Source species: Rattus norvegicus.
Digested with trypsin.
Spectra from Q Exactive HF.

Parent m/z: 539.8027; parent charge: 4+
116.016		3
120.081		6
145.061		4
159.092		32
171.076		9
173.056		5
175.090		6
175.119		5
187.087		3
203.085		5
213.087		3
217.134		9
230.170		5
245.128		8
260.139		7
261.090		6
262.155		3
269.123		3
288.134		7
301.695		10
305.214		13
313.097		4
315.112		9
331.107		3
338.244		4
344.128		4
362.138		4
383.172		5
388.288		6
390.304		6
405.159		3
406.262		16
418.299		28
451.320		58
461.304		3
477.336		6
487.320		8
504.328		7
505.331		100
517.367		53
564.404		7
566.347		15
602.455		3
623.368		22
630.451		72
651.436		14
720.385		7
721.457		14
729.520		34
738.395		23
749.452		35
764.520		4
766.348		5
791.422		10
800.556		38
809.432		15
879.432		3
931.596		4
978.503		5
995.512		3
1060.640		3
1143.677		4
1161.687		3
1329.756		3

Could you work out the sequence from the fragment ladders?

With m/z 539.8027 and charge 4+, the precursor has a neutral mass of 2155.182 Da.

y series (read from the C-terminus; start 19.018, water plus a proton):
y1 451.320: +432.302 = K(+304.21)
y2 566.347: +115.027 = D
y3 623.368: +57.021 = G
y4 738.395: +115.027 = D
y5 809.432: +71.037 = A
y6 995.512: +186.080 = W
MH+ - last y ion: 1160.68 = residues left unassigned

b-ion series, N-terminus onward, starting at 1.007 (a proton):
b1 418.299: +417.292 = L/I with the terminal +304.21
b2 517.367: +99.068 = V
b3 630.451: +113.084 = L/I
b4 729.520: +99.069 = V
b5 800.556: +71.036 = A
b6 931.596: +131.040 = M
b7 1060.640: +129.044 = E
b8 1161.687: +101.047 = T

This spectrum was matched to (tmtpro)-IVLVAMETWADGDK(tmtpro), which has a computed mass of 2155.184 Da. The ladders do not distinguish L from I.

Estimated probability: 99%
Ions assigned: 630.45 = b3 | 451.32 = y1 | 517.37 = b2 | 800.56 = b5 | 729.52 = b4 | 159.09 = immonium W | 418.30 = b1 | 738.40 = y4 | 623.37 = y3 | 566.35 = y2 | 809.43 = y5 | 305.21 = cleaved tag | 791.42 = y5-H2O | 720.39 = y4-H2O | 288.13 = internal TW | 260.14 = internal TW-CO | 390.30 = a1 | 261.09 = internal ME | 175.09 = internal AM-CO | 173.06 = internal DG | 203.09 = internal AM | 931.60 = b6 | 344.13 = internal MET-H2O | 145.06 = internal DG-CO | 1143.68 = b8-H2O | 362.14 = internal MET | 995.51 = y6 | 1060.64 = b7 | 1161.69 = b8 | 1329.76 = b9-H2O | 602.46 = a3